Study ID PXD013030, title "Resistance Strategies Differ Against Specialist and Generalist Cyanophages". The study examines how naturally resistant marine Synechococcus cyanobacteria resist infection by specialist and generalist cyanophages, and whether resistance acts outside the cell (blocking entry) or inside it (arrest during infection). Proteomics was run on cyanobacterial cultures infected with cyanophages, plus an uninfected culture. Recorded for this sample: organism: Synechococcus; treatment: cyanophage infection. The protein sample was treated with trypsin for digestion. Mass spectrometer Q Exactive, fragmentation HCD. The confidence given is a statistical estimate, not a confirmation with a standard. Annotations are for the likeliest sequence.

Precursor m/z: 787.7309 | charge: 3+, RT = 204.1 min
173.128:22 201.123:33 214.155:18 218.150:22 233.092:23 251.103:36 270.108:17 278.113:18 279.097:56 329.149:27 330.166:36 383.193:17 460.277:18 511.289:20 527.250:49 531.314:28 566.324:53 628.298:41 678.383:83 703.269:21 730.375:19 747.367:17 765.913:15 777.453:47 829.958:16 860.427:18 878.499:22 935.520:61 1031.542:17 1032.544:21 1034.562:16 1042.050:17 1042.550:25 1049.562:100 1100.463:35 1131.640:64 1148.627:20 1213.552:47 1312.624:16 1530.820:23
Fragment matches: 201.123 [y2-NH3]; 218.150 [y2]; 251.103 [a2]; 270.108 [PGD internal]; 278.113 [YN internal]; 279.097 [b2]; 330.166 [y3-NH3]; 383.193 [PGDI internal]; 460.277 [y4]; 531.314 [y5]; 678.383 [y6]; 703.269 [b5]; 765.913 [y15 2+]; 777.453 [y7]; 829.958 [y16 2+]; 878.499 [y8]; 935.520 [y9]; 1031.542 [y10-H2O]; 1032.544 [y10-NH3]; 1042.050 [y19 2+]; 1042.550 [y19 2+ isotope]; 1049.562 [y10]; 1100.463 [b9]; 1148.627 [y11]; 1213.552 [b10]; 1312.624 [b11]; 1530.820 [y15]
Interpretation: YDYNFKPGDIVNGTVFALEAK - almost certain, 99%
Mass error: +0.8 ppm
Explained intensity: 69%
Bonds covered: 13 of 20